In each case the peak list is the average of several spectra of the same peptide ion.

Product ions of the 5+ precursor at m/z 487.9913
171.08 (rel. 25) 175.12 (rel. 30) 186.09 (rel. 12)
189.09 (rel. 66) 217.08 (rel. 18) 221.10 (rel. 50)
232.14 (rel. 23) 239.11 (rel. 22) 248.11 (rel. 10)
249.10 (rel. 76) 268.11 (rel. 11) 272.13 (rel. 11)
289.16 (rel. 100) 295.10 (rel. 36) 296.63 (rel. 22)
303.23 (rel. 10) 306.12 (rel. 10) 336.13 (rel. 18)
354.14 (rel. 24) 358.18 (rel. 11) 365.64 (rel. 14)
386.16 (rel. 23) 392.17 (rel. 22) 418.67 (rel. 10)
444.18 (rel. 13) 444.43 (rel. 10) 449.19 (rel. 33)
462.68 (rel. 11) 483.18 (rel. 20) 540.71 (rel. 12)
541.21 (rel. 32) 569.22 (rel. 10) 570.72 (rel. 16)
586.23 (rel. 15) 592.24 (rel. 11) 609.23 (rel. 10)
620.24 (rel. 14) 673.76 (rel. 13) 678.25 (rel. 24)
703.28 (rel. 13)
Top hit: SEHEHC(cam)GHGHQHEHGQCC(cam)GGR (very strong, 99%)
From protein: Transcriptional regulator YqjI (yqjI, P64588)
Position in protein: 26-46
Species: Escherichia coli
Assignments: 175.12 (y_1), 186.09 (GQ internal), 189.09 (a_2), 217.08 (b_2), 232.14 (y_2), 272.13 (y_3-17), 289.16 (y_3), 336.13 (b_3-18), 354.14 (b_3), 449.19 (y_4), 483.18 (b_4), 570.72 (y_10^2), 586.23 (b_15^3), 592.24 (a_5), 620.24 (b_5), 703.28 (y_12^2)

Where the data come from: The sample under study is from Escherichia coli. Frag. method: HCD.